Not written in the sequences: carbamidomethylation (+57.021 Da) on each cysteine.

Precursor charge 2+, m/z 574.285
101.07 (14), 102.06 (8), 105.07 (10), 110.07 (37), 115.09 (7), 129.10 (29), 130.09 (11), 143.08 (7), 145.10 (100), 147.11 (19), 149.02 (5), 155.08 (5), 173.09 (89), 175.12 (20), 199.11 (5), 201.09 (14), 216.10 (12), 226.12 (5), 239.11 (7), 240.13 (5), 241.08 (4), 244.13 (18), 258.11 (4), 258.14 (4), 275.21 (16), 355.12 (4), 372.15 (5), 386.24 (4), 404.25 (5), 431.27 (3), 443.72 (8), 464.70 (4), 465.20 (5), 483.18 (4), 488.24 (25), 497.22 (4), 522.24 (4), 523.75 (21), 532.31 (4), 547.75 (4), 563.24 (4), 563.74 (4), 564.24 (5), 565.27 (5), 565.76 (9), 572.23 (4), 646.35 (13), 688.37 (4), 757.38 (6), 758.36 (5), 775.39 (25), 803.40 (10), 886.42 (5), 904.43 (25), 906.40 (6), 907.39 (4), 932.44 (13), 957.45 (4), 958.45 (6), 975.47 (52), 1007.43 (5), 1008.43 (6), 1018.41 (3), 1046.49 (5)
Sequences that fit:
1. TAAEENQEKK 0.99
Modified residues: none
Molecular formula: C46H78N14O20
Calculated mass: 1146.5517 Da
Share of listed intensity explained: 72%
Cleavages seen: 9 of 9
From protein: WASH complex subunit 4 (WASHC4, Q2M389)
Position in protein: 1139-1148
Measured neutral mass: 1146.555 Da
Peak assignments:
Q immonium	101.07
E immonium	102.06
AA-CO internal	115.09
y1-H2O	129.10
y1-NH3	130.09
AA internal	143.08
a2	145.10
y1	147.11
b2-H2O	155.08
b2	173.09
AE internal	201.09
b3-H2O	226.12
EK-H2O internal	240.13
b3	244.13
QE internal	258.11
EK internal	258.14
y2	275.21
ENQ internal	372.15
y3-H2O	386.24
y3	404.25
y7-H2O^2	443.72
y8^2	488.24
y9^2	523.75
y4	532.31
y5	646.35
y6-H2O	757.38
y6	775.39
y7-H2O	886.42
y7	904.43
y8-H2O	957.45
y8-NH3	958.45
y8	975.47

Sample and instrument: The sample was sourced from Homo sapiens. Sample conditions: run type: fraction series; strain: HCCLM3; material: cells; health: hepatocellular carcinoma; method: Q Exactive, data-dependent LC-MS/MS. Fragmentation: HCD.